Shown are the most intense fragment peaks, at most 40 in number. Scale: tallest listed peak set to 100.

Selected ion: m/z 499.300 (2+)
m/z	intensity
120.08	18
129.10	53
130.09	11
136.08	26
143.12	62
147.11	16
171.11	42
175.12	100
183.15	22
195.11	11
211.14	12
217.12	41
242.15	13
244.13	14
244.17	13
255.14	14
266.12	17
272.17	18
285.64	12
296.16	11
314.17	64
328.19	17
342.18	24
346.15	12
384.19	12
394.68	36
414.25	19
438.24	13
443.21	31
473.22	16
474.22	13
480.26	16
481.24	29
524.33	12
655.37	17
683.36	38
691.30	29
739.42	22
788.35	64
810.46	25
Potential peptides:
#1 GLASQLRPR, probability 99%
PTMs: none
Share of listed intensity explained: 32%
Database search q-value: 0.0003
Order not fixed by the main ion series: G1-L2, S4-R7
Explained peaks:
175.12  y1
272.17  y2
414.25  y7^2
171.11  b2
242.15  b3
255.14  y2-NH3
524.33  y4-NH3
739.42  y6-NH3
810.46  y7-NH3
143.12  a2

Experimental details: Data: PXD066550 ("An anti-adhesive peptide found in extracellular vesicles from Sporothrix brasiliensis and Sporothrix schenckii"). Sample: Sporothrix sp. Extracellular vesicles were isolated from two sporotrichosis agents, Sporothrix brasiliensis and Sporothrix schenckii, grown on solid medium, and their protein cargo was characterised by label-free proteomics to find shared and species-specific components. Three biological replicates per species were run, mostly in technical duplicate. The proteins underwent trypsin digestion. Setup: Orbitrap Exploris 480, HCD.